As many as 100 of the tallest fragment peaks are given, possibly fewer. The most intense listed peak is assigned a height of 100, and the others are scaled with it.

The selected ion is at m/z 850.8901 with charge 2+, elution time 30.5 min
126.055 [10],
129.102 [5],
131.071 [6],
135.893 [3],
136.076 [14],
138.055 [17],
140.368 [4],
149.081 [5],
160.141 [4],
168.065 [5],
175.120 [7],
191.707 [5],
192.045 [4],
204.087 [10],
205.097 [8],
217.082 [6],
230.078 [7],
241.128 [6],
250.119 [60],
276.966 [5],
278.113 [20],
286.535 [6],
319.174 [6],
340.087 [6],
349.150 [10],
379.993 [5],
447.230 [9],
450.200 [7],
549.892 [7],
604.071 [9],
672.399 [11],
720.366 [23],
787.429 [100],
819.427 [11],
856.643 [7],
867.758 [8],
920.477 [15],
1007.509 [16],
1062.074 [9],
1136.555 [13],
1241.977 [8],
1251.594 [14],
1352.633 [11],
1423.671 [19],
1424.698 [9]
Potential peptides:
#1 (cam)-GYATDESTVSSVQGSR, 70%
#2 something else, 30%
Precursor neutral mass: 1699.766 Da
Peak labels: 250.119: a2, 720.366: y7, 278.113: b2, 1423.671: y14, 1007.509: y10, 920.477: y9, 136.076: imm. Y, 1251.594: y12, 1136.555: y11, 1352.633: y13, 819.427: y8, 349.150: b3, 447.230: y4, 175.120: y1, 450.200: b4, 217.082: int(TD), 319.174: y3

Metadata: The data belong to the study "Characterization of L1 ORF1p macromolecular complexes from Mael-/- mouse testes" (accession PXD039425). The sample material stems from Mus musculus. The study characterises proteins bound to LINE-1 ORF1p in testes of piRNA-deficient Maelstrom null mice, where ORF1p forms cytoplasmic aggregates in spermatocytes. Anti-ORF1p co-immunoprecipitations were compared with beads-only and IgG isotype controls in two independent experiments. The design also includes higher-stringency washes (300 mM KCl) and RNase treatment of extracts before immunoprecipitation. Experimental condition: strain: C57BL/6; material: testis extract; genotype: Mael knockout; time: 3 months of age; treatment: anti-ORF1p immunoprecipitation; extract: 300 mM KCl wash; rnase treatment: none. The proteins were cleaved with trypsin. Instrument = Q Exactive; fragmentation = HCD.